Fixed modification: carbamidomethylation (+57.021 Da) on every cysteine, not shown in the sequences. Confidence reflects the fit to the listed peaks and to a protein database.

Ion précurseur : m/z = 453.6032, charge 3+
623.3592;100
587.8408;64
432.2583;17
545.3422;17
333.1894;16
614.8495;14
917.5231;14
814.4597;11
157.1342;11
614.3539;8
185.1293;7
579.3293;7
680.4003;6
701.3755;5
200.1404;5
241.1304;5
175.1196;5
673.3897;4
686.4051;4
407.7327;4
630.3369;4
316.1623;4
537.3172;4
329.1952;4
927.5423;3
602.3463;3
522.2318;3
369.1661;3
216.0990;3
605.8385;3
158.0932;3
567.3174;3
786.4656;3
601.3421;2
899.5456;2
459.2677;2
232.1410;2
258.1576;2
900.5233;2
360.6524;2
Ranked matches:
1. IATRPFQLVTGR | 99%
Matched intensity: 86%
Backbone bonds with an ion: 10 of 11
Source protein: Alcohol dehydrogenase class-3 (ADH5, P11766)
Protein positions: 301-312
Organism: Homo sapiens
Order not shown by the fragments: P5-F6
Explained peaks:
623.3592;100 y11++
587.8408;64 y10++
432.2583;17 y4
545.3422;17 y5
333.1894;16 y3
614.8495;14 y11-NH3++
917.5231;14 y8
814.4597;11 b7
157.1342;11 a2
614.3539;8 y11-H2O++
185.1293;7 b2
579.3293;7 y10-NH3++
680.4003;6 none
701.3755;5 none
200.1404;5 none
241.1304;5 none
175.1196;5 y1
673.3897;4 none
686.4051;4 b6
407.7327;4 b7++
630.3369;4 none
316.1623;4 y3-NH3
537.3172;4 y9++
329.1952;4 internal ATR
927.5423;3 b8
602.3463;3 none
522.2318;3 none
369.1661;3 none
216.0990;3 none
605.8385;3 none
158.0932;3 y1-NH3
567.3174;3 none
786.4656;3 a7
601.3421;2 none
899.5456;2 a8
459.2677;2 y8++
232.1410;2 y2
258.1576;2 internal TR
900.5233;2 none
360.6524;2 none

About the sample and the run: The sample derives from Homo sapiens. Fragmentation was done with HCD.